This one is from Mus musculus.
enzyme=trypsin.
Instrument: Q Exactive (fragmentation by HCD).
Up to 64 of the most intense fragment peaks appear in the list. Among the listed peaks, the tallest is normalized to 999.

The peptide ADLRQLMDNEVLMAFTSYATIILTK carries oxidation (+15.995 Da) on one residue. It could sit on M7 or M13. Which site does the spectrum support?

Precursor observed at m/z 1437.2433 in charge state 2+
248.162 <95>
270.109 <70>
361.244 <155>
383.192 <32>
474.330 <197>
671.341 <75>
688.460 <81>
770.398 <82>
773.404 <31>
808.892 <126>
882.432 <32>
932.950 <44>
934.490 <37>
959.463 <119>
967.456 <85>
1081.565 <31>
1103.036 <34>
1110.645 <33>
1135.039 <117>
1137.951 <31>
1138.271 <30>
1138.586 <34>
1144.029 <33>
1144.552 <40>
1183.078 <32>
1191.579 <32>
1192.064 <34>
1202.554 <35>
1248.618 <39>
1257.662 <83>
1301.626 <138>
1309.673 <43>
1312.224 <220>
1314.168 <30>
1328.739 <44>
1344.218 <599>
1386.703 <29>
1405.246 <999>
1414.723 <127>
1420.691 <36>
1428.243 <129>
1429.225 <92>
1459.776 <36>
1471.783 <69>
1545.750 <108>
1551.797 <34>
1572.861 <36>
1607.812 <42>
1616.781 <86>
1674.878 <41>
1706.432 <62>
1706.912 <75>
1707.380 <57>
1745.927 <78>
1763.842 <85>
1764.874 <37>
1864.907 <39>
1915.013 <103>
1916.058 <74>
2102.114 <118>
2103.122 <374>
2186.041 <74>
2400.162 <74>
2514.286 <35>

The site that agrees with b_8 at 959.463, b_11 at 1301.626 and b_12 at 1414.723 is M7 and not M13. The modification is located at M7, i.e. ADLRQLM(ox)DNEVLMAFTSYATIILTK.

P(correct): 99%
Fragment ions:
248.162	y_2
361.244	y_3
474.330	y_4
688.460	y_6
808.892	b_14^2
882.432	b_15^2
932.950	b_16^2
959.463	b_8
967.456	b_17-18^2
1110.645	y_10
1135.039	b_20-18^2
1144.029	b_20^2
1191.579	b_21-18^2
1192.064	b_21-17^2
1202.554	b_10
1248.618	b_22-17^2
1301.626	b_11
1328.739	y_12
1344.218	y_23^2
1386.703	a_12
1405.246	precursor-64^2
1414.723	b_12
1428.243	precursor-18^2
1459.776	y_13
1545.750	b_13
1572.861	y_14
1616.781	b_14
1763.842	b_15
1864.907	b_16
1915.013	y_17
2186.041	b_19
2400.162	b_21